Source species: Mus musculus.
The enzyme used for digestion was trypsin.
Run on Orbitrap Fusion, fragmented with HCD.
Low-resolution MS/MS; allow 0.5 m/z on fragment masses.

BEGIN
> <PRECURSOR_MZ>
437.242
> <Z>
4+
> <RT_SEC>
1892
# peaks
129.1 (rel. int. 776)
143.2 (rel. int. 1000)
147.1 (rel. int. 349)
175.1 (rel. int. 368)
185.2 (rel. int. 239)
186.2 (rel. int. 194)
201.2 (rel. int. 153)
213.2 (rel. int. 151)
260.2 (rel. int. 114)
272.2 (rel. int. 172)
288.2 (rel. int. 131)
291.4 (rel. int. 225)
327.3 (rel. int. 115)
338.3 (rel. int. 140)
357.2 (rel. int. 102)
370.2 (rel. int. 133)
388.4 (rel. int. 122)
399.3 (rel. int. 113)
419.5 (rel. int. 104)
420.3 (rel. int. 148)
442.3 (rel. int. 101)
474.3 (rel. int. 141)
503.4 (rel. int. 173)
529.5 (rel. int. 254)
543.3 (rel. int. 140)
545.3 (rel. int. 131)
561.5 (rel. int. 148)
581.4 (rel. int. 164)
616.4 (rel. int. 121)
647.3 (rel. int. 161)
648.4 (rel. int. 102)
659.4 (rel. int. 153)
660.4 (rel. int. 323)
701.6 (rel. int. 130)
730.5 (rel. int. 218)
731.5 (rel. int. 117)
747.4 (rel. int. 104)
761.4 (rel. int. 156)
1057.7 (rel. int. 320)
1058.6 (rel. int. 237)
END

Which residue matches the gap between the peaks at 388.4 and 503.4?
The peaks are 115.0 apart, matching aspartate (D) with residue mass 115.0.

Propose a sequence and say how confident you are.
1. GLSSDTKPMVNLDKLK, 99%

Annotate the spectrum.
129.1 = y1-H2O, 143.2 = a2, 147.1 = y1, 260.2 = y2, 388.4 = y3, 442.3 = b5-H2O, 503.4 = y4, 529.5 = y9 2+, 543.3 = b6-H2O, 616.4 = y5, 701.6 = y12 2+, 730.5 = y6, 731.5 = y6 iso1, 1057.7 = y9, 1058.6 = y9 iso1

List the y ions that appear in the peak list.
y1, y2, y3, y4, y5, y6, y9 and y12.

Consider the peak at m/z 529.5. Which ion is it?
Assignment for m/z 529.5: y9 2+, i.e. the last 9 residues (PMVNLDKLK), charge 2+.

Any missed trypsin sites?
1 missed: after K14.